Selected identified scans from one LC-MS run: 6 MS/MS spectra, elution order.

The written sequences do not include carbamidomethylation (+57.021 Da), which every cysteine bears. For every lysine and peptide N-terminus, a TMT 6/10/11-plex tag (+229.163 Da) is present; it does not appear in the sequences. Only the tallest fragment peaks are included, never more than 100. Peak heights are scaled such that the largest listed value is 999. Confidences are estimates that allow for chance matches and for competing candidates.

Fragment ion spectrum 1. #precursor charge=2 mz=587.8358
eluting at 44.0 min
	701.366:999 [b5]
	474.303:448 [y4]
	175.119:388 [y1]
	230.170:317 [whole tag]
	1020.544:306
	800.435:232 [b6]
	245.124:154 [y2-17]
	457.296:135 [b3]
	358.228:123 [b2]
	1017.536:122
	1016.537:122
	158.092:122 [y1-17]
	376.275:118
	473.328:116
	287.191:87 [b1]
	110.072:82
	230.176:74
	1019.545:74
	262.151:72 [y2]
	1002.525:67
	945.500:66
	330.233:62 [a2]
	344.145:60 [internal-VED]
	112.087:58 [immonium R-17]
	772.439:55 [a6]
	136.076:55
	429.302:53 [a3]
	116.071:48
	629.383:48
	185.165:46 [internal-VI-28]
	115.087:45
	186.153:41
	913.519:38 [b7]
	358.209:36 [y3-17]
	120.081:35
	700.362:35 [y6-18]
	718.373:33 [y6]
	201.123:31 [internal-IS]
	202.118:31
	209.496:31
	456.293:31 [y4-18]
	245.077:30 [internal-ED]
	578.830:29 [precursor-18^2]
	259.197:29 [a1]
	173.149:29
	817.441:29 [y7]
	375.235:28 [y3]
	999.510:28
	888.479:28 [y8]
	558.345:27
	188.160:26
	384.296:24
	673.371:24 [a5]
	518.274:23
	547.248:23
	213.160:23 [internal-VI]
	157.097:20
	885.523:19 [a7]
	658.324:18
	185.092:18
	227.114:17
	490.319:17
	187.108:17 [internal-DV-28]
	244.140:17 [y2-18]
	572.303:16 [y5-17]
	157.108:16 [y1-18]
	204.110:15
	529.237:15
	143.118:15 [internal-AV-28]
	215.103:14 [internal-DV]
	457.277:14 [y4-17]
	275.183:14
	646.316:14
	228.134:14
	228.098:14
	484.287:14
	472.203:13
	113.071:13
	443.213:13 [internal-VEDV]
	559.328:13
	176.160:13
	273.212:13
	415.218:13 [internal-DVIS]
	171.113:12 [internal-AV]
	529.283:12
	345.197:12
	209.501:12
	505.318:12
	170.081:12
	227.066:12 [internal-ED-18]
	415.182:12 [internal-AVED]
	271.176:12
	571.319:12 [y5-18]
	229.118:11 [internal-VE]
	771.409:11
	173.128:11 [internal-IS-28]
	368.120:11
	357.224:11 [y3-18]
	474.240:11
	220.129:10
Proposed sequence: GAVEDVISR, probability 99%
Explained intensity: 67%

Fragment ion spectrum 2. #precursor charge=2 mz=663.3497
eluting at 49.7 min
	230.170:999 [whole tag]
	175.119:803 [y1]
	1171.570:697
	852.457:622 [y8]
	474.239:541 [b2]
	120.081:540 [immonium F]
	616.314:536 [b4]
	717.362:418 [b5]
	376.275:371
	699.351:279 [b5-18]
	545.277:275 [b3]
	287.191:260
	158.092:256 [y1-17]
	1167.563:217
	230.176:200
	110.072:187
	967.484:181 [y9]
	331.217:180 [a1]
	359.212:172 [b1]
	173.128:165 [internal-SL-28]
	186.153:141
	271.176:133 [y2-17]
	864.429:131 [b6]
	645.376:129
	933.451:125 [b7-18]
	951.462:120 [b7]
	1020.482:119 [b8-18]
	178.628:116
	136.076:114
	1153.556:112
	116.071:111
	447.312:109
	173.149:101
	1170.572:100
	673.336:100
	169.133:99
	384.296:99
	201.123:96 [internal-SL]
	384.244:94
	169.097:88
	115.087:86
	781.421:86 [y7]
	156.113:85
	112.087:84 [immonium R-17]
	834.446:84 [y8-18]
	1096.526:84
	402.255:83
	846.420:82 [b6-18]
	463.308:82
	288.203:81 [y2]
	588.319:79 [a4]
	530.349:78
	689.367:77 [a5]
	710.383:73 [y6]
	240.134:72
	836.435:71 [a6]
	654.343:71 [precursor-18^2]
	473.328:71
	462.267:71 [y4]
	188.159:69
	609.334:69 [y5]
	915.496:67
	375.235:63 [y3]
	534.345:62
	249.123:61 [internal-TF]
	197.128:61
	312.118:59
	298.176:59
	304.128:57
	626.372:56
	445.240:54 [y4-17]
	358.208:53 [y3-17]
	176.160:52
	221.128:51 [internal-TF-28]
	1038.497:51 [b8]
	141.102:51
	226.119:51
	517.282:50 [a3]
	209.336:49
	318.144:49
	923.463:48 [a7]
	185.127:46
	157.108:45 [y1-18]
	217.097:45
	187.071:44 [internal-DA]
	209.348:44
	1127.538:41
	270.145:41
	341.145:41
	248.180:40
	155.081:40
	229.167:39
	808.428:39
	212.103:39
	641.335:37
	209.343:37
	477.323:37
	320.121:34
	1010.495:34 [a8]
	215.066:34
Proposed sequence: EDAATFSSLR, probability 99%
Explained intensity: 60%

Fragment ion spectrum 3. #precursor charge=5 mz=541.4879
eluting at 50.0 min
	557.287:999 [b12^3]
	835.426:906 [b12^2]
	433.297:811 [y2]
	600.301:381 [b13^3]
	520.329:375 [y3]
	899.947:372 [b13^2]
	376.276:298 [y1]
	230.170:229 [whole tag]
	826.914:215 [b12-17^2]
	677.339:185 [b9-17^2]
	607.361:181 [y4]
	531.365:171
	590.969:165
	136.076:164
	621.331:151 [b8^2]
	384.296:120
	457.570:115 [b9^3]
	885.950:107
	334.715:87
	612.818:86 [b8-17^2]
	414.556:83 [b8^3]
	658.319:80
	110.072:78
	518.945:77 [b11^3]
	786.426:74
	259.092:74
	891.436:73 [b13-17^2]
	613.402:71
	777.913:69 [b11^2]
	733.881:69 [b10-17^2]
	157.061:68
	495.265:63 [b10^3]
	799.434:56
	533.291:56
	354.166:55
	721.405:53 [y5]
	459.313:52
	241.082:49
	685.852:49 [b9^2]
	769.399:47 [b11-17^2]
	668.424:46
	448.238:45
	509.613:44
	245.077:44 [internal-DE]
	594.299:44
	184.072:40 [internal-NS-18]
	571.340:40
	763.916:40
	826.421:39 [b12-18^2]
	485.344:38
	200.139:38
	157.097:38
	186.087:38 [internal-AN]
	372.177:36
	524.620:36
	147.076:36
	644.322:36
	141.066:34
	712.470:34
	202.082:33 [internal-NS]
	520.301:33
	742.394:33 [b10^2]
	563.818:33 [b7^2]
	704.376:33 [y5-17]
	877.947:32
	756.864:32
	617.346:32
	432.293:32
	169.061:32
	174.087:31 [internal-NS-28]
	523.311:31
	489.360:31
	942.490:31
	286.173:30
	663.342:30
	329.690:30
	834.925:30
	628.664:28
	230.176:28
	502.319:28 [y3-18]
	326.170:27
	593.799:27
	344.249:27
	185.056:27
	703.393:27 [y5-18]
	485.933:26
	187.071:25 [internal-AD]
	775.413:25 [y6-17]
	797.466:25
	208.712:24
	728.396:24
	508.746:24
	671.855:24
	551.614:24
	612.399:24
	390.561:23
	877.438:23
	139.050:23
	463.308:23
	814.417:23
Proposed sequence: RQAQQERDELADEIANSSGK, probability 99%
Explained intensity: 68%

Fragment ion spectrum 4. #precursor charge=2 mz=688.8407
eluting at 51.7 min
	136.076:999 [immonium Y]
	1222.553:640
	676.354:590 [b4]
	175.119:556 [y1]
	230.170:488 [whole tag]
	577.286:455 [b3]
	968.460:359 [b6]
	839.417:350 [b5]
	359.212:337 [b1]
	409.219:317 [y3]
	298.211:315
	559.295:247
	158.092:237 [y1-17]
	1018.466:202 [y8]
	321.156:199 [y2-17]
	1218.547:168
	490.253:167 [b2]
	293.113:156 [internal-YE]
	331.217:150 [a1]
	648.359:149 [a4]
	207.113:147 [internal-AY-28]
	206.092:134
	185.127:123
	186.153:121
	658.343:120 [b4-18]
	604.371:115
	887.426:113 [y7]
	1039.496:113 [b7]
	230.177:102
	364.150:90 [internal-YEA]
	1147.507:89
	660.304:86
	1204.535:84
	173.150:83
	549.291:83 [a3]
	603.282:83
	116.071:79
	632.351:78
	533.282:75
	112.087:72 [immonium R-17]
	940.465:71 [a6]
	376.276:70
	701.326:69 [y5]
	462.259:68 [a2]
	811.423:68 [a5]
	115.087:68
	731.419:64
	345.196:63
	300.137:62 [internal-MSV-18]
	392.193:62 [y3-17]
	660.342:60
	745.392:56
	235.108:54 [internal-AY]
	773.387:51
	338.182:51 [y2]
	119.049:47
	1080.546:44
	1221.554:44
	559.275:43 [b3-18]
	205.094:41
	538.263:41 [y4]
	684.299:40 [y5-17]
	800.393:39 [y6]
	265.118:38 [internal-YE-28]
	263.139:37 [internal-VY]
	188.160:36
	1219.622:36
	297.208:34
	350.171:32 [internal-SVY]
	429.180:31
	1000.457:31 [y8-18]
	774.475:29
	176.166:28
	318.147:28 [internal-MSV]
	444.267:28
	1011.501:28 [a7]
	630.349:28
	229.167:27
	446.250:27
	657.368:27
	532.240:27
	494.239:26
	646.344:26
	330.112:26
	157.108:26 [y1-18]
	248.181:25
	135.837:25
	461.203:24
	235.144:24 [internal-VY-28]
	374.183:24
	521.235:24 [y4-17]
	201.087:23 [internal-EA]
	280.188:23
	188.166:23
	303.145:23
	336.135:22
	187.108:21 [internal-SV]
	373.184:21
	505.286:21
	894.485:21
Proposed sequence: EMSVYEAYR, probability 99%
Explained intensity: 65%

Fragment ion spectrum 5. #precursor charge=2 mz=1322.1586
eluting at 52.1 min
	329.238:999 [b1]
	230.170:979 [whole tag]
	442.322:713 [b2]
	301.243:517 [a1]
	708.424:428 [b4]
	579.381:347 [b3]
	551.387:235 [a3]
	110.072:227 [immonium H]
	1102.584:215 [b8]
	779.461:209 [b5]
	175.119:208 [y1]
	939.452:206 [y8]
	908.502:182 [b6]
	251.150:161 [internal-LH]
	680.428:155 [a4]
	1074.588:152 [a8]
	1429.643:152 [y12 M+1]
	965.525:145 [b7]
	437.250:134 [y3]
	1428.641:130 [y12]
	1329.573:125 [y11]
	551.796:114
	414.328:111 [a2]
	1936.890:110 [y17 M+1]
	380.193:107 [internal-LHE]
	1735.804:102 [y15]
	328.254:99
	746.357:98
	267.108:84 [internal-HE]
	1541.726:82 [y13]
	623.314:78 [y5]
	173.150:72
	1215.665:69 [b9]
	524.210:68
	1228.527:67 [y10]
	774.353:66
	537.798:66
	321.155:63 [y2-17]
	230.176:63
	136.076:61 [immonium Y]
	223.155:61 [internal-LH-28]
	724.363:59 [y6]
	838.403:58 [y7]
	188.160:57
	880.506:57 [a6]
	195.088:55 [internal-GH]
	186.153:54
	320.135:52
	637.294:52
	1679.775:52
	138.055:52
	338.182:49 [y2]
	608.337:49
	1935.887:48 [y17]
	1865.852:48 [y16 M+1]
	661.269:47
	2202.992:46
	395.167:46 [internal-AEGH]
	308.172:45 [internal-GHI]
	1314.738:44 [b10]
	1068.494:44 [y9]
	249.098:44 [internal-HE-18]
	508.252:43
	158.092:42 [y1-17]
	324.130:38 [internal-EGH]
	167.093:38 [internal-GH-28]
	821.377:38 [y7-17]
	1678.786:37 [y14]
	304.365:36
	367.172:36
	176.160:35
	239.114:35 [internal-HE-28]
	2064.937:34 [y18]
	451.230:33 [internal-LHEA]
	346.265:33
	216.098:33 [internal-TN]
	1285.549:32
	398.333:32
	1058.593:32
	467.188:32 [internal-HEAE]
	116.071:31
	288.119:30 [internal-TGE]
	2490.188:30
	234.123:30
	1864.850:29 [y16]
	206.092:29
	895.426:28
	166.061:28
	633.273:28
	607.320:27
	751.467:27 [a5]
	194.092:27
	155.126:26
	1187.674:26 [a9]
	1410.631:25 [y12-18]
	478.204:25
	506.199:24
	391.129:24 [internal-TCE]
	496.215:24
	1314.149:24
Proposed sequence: VLHEAEGHIVTCETNTGEVYR, probability 99%
Explained intensity: 83%

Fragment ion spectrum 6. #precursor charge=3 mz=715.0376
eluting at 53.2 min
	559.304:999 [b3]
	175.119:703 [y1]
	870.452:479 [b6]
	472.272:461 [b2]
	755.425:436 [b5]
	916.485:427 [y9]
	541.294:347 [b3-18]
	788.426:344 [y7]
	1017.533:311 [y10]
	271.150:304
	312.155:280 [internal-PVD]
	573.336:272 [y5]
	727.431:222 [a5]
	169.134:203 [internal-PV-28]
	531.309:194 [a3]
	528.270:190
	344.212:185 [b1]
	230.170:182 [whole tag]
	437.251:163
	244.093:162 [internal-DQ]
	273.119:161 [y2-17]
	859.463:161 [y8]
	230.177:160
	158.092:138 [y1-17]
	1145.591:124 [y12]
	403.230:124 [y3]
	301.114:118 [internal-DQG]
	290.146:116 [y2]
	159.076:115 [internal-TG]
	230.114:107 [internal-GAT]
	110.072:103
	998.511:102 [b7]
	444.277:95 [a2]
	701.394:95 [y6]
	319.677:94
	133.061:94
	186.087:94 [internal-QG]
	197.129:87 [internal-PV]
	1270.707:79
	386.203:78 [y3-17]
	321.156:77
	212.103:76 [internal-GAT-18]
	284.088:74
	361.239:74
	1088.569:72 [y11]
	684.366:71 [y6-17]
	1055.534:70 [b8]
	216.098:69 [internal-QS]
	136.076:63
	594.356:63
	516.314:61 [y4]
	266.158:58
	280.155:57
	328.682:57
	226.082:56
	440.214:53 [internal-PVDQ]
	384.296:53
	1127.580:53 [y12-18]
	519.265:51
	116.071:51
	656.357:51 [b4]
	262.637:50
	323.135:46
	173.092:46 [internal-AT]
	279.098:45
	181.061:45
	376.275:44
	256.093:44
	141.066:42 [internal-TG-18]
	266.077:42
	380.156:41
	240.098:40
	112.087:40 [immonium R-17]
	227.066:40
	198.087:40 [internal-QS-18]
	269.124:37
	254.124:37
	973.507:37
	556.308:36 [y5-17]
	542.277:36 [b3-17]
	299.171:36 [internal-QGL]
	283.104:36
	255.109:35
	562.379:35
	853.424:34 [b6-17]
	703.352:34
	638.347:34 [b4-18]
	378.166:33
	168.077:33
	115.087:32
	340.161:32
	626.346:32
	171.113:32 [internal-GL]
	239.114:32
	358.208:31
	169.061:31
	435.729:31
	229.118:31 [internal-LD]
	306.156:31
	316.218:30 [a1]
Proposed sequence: NQSPVDQGATGASQGLLDR, probability 99%
Explained intensity: 75%

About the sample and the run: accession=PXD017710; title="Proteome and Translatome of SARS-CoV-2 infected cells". The origin of the sample is Homo sapiens. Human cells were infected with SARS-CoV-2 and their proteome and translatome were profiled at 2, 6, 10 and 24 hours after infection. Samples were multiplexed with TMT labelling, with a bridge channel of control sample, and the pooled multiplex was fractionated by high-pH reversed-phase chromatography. Sample conditions: run type: fraction series; material: cells; fraction: 2. Protease used: trypsin. Measured on Q Exactive HF (HCD).